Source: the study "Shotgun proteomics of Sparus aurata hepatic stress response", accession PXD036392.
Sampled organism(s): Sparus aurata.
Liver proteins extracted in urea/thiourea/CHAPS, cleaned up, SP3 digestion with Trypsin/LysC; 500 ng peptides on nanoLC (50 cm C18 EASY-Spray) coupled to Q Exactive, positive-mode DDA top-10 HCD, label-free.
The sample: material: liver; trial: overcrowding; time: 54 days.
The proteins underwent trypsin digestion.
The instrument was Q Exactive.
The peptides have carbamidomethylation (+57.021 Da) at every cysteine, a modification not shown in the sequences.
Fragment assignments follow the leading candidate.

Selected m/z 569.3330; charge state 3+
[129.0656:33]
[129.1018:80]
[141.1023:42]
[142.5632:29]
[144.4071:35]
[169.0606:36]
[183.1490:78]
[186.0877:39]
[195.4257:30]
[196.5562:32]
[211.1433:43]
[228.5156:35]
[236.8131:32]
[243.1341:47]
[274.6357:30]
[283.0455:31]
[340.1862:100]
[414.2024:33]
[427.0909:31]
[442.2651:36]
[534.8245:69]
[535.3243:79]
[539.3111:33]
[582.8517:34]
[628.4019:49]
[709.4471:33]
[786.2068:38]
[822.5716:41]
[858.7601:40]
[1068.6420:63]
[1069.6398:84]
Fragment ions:
628.4019 → y6
1068.6420 → y11
534.8245 → y11 2+
186.0877 → b2
129.1018 → y1-H2O
582.8517 → y12-NH3 2+
169.0606 → b2-NH3
340.1862 → int PLE
535.3243 → y11 2+ isotope
Peptide: GQPLEIPGASKPGIITK
P(correct): 60%
Other candidates: anything else, probability 40%
Precursor neutral mass: 1704.977 Da